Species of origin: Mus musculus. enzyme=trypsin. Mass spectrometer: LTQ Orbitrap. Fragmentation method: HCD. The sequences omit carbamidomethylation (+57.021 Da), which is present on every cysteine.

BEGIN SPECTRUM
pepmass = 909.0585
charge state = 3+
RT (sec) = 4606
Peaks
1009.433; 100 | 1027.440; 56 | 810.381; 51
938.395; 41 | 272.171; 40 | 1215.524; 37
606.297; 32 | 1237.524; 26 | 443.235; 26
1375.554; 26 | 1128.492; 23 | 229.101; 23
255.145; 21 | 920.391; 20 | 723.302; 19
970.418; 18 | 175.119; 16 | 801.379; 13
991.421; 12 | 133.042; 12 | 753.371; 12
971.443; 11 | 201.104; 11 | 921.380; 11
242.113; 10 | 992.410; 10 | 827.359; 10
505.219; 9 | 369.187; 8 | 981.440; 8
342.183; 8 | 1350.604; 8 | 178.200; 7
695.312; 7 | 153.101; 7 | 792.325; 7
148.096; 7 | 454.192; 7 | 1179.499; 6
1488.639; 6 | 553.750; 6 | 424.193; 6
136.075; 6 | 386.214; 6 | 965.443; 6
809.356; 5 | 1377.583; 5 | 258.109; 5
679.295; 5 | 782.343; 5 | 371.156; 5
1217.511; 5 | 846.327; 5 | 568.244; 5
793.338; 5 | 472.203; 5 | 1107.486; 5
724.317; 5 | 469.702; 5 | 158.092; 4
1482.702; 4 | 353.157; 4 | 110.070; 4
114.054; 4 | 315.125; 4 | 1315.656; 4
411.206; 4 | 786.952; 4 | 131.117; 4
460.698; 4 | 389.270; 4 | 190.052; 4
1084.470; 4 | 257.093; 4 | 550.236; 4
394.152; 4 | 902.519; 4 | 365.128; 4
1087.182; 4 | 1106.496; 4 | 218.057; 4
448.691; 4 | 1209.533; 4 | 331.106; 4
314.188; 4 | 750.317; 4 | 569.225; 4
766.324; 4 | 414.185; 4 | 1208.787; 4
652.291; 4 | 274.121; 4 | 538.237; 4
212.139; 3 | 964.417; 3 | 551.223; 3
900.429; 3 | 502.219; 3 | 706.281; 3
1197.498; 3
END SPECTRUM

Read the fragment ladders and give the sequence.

The precursor ion (m/z 909.0585, charge 3+) has a neutral mass of 2724.154 Da.

y series, read from the C-terminus, beginning at water plus a proton (19.018):
y1 175.119: +156.101 = R
y2 272.171: +97.052 = P
y3 386.214: +114.043 = N
y4 443.235: +57.021 = G
y5 606.297: +163.062 = Y
y6 753.371: +147.074 = F
y7 810.381: +57.010 = G
y8 970.418: +160.037 = C(+57.02)
y9 1027.440: +57.022 = G
y10 1128.492: +101.052 = T
y11 1215.524: +87.032 = S
y12 1375.554: +160.030 = C(+57.02)
y13 1488.639: +113.085 = L/I
Interval from the last y ion to the full peptide (MH+): 1236.52 = an open gap

b-ion series, N-terminus onward, starting at 1.007 (a proton):
b1 114.054: +113.047 = A with the terminal +42.01
b2 242.113: +128.059 = Q
b3 371.156: +129.043 = E
b4 472.203: +101.047 = T
b6 723.302: +251.099 = a gap (could be H + N, in either order)
b8 938.395: +215.093 = a gap (could be N + T, or Q + S, in either order)
b9 1009.433: +71.038 = A
b10 1106.496: +97.063 = P
b11 1237.524: +131.028 = M
b12 1350.604: +113.080 = L/I

So far the sequence reads (ac)-AQET{251.099}{215.093}APMLCSTGCGFYGNPR, with masses in place of the unread parts. L stands for leucine or isoleucine, which have the same mass.

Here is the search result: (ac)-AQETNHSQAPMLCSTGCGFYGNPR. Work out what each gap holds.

NH weighs 251.102, for the gap of 251.099.
SQ weighs 215.091, for the gap of 215.093.
Calculated mass 2724.148 Da; observed 2724.154 Da.

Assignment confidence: 99%
Peak labels: imm H (110.070) | b(1) (114.054) | imm C(cam) (133.042) | imm Y (136.075) | y(1)-NH3 (158.092) | y(1) (175.119) | internal PM-CO (201.104) | internal GC (218.057) | internal PM (229.101) | b(2) (242.113) | y(2)-NH3 (255.145) | internal QE (258.109) | y(2) (272.171) | internal LC (274.121) | internal PML (342.183) | b(6)-H2O++ (353.157) | internal CGF (365.128) | y(3)-NH3 (369.187) | b(3) (371.156) | y(3) (386.214) | internal HSQA (424.193) | y(4) (443.235) | b(4)-H2O (454.192) | b(8)-H2O++ (460.698) | b(8)++ (469.702) | b(4) (472.203) | b(9)++ (505.219) | b(10)++ (553.750) | b(5)-H2O (568.244) | b(5)-NH3 (569.225) | y(5) (606.297) | a(6) (695.312) | b(6)-NH3 (706.281) | b(6) (723.302) | y(6) (753.371) | b(7)-H2O (792.325) | y(7) (810.381) | b(8)-H2O (920.391) | b(8)-NH3 (921.380) | b(8) (938.395) | y(8) (970.418) | a(9) (981.440) | b(9)-H2O (991.421) | b(9)-NH3 (992.410) | b(9) (1009.433) | y(9) (1027.440) | b(10) (1106.496) | y(10) (1128.492) | y(11)-H2O (1197.498) | a(11) (1209.533) | y(11) (1215.524) | b(11) (1237.524) | b(12) (1350.604) | y(12) (1375.554) | y(13) (1488.639)